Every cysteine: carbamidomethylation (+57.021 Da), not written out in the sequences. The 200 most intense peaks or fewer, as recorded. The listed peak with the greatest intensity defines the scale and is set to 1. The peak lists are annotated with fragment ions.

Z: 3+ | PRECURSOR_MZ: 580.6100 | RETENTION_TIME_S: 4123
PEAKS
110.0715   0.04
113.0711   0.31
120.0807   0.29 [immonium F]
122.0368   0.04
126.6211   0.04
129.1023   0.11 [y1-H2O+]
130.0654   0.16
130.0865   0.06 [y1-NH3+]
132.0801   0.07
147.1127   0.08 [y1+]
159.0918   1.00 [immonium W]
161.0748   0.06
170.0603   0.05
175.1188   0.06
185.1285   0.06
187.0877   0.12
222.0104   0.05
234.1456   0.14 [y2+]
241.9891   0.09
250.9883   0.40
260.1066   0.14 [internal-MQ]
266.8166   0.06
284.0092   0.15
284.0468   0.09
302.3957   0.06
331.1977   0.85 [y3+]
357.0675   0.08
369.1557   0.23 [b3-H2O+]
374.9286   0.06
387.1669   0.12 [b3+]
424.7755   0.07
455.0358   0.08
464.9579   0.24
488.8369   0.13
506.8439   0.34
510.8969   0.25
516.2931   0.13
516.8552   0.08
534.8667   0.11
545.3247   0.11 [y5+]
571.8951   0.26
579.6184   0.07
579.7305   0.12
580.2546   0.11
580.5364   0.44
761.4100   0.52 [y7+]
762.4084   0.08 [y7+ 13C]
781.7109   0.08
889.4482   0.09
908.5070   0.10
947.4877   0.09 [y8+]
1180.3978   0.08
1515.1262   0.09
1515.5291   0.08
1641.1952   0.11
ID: EAWMQFWSETLPSK, 0.99
Modified residues: none; Calculated monoisotopic mass: 1738.8025 Da; Precursor mass error: +3.3 ppm; Share of listed intensity explained: 43%; Cleavages seen: 7 of 13; Protein: Carboxylesterase 3 (CES3, Q6UWW8); Position in protein: 541-554; Organism: Homo sapiens; Neutral mass: 1738.808 Da; Residues the ladder does not order: E1-W3, M4-F6, S8-E9, T10-L11

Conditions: Sampled organism(s): Homo sapiens. The proteins had been digested by trypsin. Fragmentation type: HCD.